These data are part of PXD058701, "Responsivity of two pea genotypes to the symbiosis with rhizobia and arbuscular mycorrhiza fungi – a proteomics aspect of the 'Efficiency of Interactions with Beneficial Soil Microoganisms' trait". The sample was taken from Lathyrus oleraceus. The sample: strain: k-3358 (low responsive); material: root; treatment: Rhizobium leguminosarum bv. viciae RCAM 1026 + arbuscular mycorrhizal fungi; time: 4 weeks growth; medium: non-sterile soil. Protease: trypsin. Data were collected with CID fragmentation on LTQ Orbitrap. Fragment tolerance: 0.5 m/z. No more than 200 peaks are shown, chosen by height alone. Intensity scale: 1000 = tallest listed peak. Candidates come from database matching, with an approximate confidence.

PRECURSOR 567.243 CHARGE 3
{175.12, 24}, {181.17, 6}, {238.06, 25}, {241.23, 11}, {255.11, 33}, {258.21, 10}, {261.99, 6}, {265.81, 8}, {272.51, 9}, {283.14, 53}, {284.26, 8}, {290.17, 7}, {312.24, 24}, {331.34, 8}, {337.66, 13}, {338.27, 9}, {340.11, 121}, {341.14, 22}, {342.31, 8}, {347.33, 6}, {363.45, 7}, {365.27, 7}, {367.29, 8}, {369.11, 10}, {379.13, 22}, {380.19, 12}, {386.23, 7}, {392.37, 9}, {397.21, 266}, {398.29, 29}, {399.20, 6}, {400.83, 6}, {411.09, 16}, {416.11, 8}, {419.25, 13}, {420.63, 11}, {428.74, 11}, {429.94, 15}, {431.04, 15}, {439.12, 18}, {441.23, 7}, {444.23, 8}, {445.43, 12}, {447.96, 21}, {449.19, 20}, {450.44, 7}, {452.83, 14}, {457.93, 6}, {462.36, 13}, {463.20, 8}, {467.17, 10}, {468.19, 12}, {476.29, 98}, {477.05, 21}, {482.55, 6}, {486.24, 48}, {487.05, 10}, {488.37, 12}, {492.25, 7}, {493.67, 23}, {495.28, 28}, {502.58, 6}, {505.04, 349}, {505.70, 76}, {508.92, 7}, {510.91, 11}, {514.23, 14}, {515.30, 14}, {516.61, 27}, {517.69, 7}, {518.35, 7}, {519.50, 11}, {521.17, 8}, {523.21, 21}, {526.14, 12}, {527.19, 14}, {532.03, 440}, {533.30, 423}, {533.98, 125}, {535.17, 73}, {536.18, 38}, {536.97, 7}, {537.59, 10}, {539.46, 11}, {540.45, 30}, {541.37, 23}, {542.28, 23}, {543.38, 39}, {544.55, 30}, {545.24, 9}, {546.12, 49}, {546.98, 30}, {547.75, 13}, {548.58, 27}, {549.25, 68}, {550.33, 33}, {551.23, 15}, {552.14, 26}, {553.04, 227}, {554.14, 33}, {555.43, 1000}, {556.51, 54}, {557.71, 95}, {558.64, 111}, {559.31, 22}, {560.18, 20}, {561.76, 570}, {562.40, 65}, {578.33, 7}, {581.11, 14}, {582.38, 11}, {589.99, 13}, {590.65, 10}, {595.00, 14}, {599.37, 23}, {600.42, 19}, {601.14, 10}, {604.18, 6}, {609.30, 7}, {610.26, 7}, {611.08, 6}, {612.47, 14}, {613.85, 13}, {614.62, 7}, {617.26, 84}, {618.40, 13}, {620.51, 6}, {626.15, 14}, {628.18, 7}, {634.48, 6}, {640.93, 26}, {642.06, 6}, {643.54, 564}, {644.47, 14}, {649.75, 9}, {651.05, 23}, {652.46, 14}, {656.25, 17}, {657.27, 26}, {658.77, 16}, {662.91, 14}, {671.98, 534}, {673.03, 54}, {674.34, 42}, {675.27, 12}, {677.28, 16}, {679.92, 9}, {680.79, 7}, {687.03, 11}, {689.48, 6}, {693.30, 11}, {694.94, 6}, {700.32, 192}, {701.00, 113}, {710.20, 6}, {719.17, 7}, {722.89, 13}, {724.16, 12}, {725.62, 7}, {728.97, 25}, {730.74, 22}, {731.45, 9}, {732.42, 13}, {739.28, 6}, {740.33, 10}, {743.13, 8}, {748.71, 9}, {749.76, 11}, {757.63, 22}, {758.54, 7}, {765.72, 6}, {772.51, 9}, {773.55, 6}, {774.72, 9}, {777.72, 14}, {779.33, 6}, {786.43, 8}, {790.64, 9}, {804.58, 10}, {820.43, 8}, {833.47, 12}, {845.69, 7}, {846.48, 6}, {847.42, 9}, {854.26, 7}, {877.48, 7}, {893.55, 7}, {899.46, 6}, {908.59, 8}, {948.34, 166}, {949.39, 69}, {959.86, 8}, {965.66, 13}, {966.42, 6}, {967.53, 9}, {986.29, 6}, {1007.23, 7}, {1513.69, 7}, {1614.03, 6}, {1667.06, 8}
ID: EGGGGGYGGGGGYGGGGRDR 0.99
Formula: C67H98N26O27
Calculated mass: 1698.7095 Da
Backbone bonds with an ion: 11 of 19
Measured neutral mass: 1698.707 Da
Peak annotations: [(175.12, "y1+ +R"), (617.26, "y6+"), (447.96, "y9++ +GYG"), (476.29, "y10++ +G"), (505.04, "y11++ +G"), (533.30, "y12++ +G"), (643.54, "y14++ +YG"), (671.98, "y15++ +G"), (700.32, "y16++ +G"), (728.97, "y17++ +G"), (757.63, "y18++ +G"), (657.27, "y7-NH3+"), (553.04, "y13-H2O++"), (283.14, "b4-H2O+"), (340.11, "b5-H2O+"), (397.21, "b6-H2O+"), (398.29, "b6-H2O+ isotope"), (618.40, "y6+ isotope")]